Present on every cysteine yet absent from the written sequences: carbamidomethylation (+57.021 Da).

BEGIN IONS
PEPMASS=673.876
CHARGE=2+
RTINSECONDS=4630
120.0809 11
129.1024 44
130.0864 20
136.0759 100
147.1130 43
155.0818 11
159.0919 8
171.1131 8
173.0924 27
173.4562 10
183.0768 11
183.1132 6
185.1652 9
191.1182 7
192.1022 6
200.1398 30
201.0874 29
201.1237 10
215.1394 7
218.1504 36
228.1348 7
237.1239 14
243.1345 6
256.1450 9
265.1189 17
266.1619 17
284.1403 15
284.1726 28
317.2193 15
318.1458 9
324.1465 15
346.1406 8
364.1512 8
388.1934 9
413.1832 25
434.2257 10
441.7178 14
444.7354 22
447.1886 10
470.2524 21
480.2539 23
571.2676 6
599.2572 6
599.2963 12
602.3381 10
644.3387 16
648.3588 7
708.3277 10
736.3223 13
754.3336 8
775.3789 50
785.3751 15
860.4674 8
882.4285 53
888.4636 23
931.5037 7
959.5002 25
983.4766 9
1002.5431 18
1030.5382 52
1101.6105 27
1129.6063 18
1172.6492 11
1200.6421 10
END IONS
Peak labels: 147.1130 [y1 +K] | 218.1504 [y2 +A] | 317.2193 [y3 +V] | 644.3387 [b6] | 775.3789 [b7 +M] | 388.1934 [b7++] | 888.4636 [b8 +I] | 444.7354 [b8++] | 959.5002 [b9 +A] | 480.2539 [b9++] | 1030.5382 [b10 +A] | 1129.6063 [b11 +V] | 1200.6421 [b12 +A] | 129.1024 [y1-H2O] | 130.0864 [y1-NH3] | 200.1398 [y2-H2O] | 201.1237 [y2-NH3] | 860.4674 [a8] | 931.5037 [a9] | 1002.5431 [a10] | 1101.6105 [a11] | 1172.6492 [a12]
Best candidate: RGLTSEMIAAVAK
Estimated confidence: 0.99
Other possibilities: n/a
Modifications: none | Theoretical neutral mass: 1345.7388 Da | Backbone bonds with an ion: 7 of 12 | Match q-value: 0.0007 | Organism: Fusobacterium nucleatum | Precursor neutral mass: 1345.737 Da
Likely interfering peptide: EAYTPWEWHK/2 at m/z 673.81, with 201.0874 [b2] | 284.1726 [y2] | 364.1512 [b3] | 470.2524 [y3] | 599.2963 [y4] | 785.3751 [y5] | 882.4285 [y6] | 983.4766 [y7]

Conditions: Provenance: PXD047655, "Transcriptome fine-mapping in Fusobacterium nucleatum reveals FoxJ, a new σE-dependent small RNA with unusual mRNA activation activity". Species sampled: Fusobacterium nucleatum subsp. nucleatum ATCC 23726. The sample: strain: ATCC 23726; material: cells; genome: NZ_CP028109.1. Protein digestion was performed with trypsin. For these measurements the instrument was Orbitrap Fusion and fragmentation was done by HCD.